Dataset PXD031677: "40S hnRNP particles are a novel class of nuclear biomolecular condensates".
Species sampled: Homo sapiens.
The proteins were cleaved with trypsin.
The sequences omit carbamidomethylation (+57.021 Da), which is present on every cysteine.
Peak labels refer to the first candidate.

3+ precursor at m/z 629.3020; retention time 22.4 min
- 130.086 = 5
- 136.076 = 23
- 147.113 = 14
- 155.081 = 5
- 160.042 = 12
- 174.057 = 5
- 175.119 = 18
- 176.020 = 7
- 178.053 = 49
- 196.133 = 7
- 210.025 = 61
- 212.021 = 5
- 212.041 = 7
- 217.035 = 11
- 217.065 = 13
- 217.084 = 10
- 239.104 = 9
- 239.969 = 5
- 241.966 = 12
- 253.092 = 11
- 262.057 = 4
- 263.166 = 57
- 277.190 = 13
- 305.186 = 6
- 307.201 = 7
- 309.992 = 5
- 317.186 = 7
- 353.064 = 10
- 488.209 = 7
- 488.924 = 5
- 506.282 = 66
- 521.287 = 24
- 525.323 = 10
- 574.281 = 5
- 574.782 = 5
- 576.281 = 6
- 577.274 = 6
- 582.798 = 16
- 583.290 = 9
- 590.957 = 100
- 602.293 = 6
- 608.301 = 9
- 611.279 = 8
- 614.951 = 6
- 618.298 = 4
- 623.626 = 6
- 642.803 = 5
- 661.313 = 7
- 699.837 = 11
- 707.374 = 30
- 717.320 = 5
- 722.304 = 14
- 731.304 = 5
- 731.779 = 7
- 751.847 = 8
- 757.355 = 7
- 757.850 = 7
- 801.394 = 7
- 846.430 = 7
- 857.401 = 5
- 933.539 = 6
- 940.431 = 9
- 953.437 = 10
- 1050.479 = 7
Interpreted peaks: y1 (175.119), y4 (602.293), y5 (717.320), y9²⁺ (582.798), y11²⁺ (699.837), y12²⁺ (757.355), y14³⁺ (590.957), b2 (217.084), b4 (488.209), b6 (722.304), b11²⁺ (642.803), y7-NH3 (953.437), y9-NH3²⁺ (574.281), b10-H2O²⁺ (576.281), p-NH3³⁺ (623.626), Imm-Y (136.076), y9-NH3²⁺ M+1 (574.782), y12²⁺ M+1 (757.850)
Peptide: DTRDYAPPPRDYTYR, probability 0.99
Modified residues: none | Molecular formula: C83H120N24O27 | Bonds covered: 8 of 14 | Neutral mass: 1884.884 Da